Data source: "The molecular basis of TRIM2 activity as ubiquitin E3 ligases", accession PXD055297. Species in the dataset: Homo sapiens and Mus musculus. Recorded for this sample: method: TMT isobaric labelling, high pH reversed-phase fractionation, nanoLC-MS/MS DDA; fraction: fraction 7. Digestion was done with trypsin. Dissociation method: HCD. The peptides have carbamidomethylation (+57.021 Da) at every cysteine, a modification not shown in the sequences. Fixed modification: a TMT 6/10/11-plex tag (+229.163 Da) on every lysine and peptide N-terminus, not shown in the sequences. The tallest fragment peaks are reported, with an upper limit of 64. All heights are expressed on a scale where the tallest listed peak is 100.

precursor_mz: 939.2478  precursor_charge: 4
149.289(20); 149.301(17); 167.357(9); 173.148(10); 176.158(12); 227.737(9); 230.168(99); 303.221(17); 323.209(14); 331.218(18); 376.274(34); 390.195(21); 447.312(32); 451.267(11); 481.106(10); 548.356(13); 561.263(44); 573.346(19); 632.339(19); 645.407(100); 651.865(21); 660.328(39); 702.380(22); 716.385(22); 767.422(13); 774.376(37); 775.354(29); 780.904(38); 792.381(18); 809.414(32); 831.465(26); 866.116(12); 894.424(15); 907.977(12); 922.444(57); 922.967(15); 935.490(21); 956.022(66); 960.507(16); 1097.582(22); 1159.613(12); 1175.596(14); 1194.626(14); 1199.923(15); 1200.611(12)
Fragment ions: 645.407 y4; 230.168 whole tag; 956.022 y14^2+; 780.904 b9^2+; 376.274 y1; 809.414 b10^2+; 447.312 y2; 831.465 y6; 1097.582 y17^2+; 716.385 b8^2+; 702.380 b4; 651.865 b7^2+; 573.346 b3; 331.218 b1; 303.221 a1; 960.507 y7; 323.209 y4^2+; 548.356 y3; 1159.613 y9
First choice: TLEENKEEEGPEPPKAEAQEGEPTAK
Estimated probability: 0.99
Elemental formula: C151[13C]16H269N35[15N]4O57; Calculated mass: 3752.9768 Da; Precursor mass error: -3.9 ppm; Bonds covered: 15 of 25; Protein match: Peptidyl-prolyl cis-trans isomerase E (Ppie, Q9QZH3); Precursor neutral mass: 3752.962 Da